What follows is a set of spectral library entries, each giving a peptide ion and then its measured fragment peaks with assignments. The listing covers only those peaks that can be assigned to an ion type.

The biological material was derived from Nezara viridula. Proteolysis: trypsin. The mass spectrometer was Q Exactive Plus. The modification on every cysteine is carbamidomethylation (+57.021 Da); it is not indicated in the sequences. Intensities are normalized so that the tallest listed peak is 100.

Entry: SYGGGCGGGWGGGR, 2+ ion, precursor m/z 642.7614
112.087	3	immonium R-NH3
133.043	4	immonium C(cam)
136.076	12	immonium Y
175.119	11	y(1)+
223.107	100	a(2)+
251.101	19	b(2)+
289.162	4	y(3)+
308.122	4	b(3)+
332.102	4	int. GGGC
346.182	31	y(4)+
404.153	4	b(5)-H2O+
432.183	12	y(9)++
517.714	12	y(12)++
532.261	9	y(5)+
589.281	15	y(6)+
599.247	4	y(13)++
633.754	3	prec-H2O++
646.308	18	y(7)+
703.327	60	y(8)+
863.358	15	y(9)+
920.376	18	y(10)+
977.407	25	y(11)+
1034.422	74	y(12)+
Confidence in the match: 0.99

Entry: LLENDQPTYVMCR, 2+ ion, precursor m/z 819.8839
175.119	5	y(1)+
199.180	27	a(2)+
226.083	2	int. EN-H2O
227.175	19	b(2)+
243.133	4	int. LE
244.092	5	int. EN
335.148	8	y(2)+
341.107	7	int. END-H2O
356.217	3	b(3)+
357.176	3	int. LEN
358.138	6	int. NDQ
359.119	5	int. END
463.714	4	y(7)++
466.189	16	y(3)+
470.259	2	b(4)+
487.175	1	int. ENDQ
518.736	1	y(8)-H2O++
565.259	14	y(4)+
567.280	1	b(5)-H2O+
568.263	2	b(5)-NH3+
585.288	6	b(5)+
696.324	4	b(6)-NH3+
713.345	3	b(6)+
728.321	7	y(5)+
829.361	6	y(6)+
908.406	1	y(7)-H2O+
926.421	100	y(7)+
1037.450	5	y(8)-NH3+
1054.478	17	y(8)+
1169.510	11	y(9)+
1266.518	1	y(10)-NH3+
1283.551	17	y(10)+
1395.574	4	y(11)-NH3+
1412.597	13	y(11)+
Confidence in the match: 0.99

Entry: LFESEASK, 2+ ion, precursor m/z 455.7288
84.045	1	immonium E-H2O
84.081	3	immonium K-NH3
86.097	100	immonium L/I
102.055	2	immonium E
120.081	51	immonium F
129.102	4	y(1)-H2O+
130.086	2	y(1)-NH3+
147.112	5	y(1)+
199.071	2	int. ES-H2O
216.134	3	y(2)-H2O+
217.081	2	int. ES
233.164	67	a(2)+
234.144	10	y(2)+
249.124	3	int. FE-CO
261.159	16	b(2)+
277.118	4	int. FE
288.119	3	int. SEA
305.181	10	y(3)+
328.113	4	int. ESE-H2O
346.126	2	int. ESE
416.214	2	y(4)-H2O+
417.160	2	int. ESEA
434.223	4	y(4)+
521.256	19	y(5)+
632.290	18	y(6)-H2O+
650.298	57	y(6)+
779.355	2	y(7)-H2O+
797.367	26	y(7)+
Confidence in the match: 0.99

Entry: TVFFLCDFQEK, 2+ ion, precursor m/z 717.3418
101.071	8	immonium Q
120.081	71	immonium F
129.102	13	y(1)-H2O+
130.086	3	y(1)-NH3+
147.113	4	y(1)+
173.128	100	a(2)+
201.123	60	b(2)+
233.164	7	int. FL-CO
261.159	3	int. FL
267.149	37	int. FF-CO
276.064	3	int. CD
276.155	4	y(2)+
295.143	23	int. FF
348.190	23	b(3)+
386.202	4	y(3)-H2O+
404.212	3	y(3)+
408.227	3	int. FFL
423.135	3	int. CDF
470.214	4	y(7)++
477.254	2	b(4)-H2O+
495.259	3	b(4)+
543.751	3	y(8)++
551.195	4	int. CDFQ
551.282	15	y(4)+
617.285	4	y(9)++
666.306	18	y(5)+
826.340	52	y(6)+
939.423	59	y(7)+
1069.468	3	y(8)-NH3+
1086.488	41	y(8)+
1216.542	3	y(9)-NH3+
1233.559	48	y(9)+
Confidence in the match: 0.99